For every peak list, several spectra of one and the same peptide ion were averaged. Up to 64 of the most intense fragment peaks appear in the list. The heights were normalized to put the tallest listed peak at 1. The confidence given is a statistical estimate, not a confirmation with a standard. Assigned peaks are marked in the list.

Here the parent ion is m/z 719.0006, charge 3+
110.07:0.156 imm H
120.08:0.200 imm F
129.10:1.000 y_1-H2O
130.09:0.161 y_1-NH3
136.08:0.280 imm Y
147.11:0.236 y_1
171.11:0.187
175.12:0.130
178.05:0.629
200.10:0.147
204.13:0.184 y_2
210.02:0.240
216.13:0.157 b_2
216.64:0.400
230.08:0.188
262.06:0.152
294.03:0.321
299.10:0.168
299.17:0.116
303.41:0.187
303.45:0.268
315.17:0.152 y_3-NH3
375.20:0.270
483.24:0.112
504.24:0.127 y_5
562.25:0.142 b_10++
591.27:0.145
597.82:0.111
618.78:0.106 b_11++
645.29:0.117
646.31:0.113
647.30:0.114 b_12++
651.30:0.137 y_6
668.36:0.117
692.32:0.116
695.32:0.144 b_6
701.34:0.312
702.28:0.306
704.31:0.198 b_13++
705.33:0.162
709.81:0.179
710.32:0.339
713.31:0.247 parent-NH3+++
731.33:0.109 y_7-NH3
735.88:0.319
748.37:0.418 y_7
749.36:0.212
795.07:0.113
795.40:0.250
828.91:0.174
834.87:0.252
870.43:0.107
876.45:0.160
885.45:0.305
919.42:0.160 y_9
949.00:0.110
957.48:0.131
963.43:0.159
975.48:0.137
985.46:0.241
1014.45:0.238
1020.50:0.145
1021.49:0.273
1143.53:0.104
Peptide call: KSSTQYHGSM(ox)LGNPFGDQGK - 99%
PTMs: oxidation on M10
Formula: C91H139N27O32S

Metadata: Taxon: Escherichia coli. Fragmented by HCD.